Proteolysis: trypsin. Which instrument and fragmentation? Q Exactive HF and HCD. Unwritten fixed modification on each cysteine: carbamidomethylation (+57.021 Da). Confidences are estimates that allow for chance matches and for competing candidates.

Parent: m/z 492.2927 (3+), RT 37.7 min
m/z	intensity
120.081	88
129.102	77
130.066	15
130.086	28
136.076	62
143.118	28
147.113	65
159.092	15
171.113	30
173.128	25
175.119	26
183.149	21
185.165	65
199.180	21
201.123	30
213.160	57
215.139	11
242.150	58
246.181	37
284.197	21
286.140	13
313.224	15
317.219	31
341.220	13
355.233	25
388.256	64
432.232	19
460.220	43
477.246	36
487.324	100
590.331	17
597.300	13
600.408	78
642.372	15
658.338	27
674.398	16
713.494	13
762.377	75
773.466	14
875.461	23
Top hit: KYANIGDIIVAAVK (high)
Modified residues: none
Elemental formula: C68H115N17O19
Monoisotopic mass: 1473.8555 Da
Mass error: +0.5 ppm
Bonds covered: 9 of 13
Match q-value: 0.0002
Precursor neutral mass: 1473.856 Da
Annotation:
120.081	88	?
129.102	77	y1-H2O
130.066	15	?
130.086	28	y1-NH3
136.076	62	immonium Y
143.118	28	int(IG-CO)
147.113	65	y1
159.092	15	?
171.113	30	int(IG)
173.128	25	?
175.119	26	?
183.149	21	?
185.165	65	int(IV-CO)
199.180	21	?
201.123	30	?
213.160	57	int(IV)
215.139	11	?
242.150	58	int(VAA)
246.181	37	y2
284.197	21	int(IVA)
286.140	13	int(IGD)
313.224	15	?
317.219	31	y3
341.220	13	int(VAAV)
355.233	25	int(IVAA)
388.256	64	y4
432.232	19	?
460.220	43	b4-NH3
477.246	36	b4
487.324	100	y5
590.331	17	b5
597.300	13	?
600.408	78	y6
642.372	15	?
658.338	27	?
674.398	16	?
713.494	13	y7
762.377	75	b7
773.466	14	?
875.461	23	b8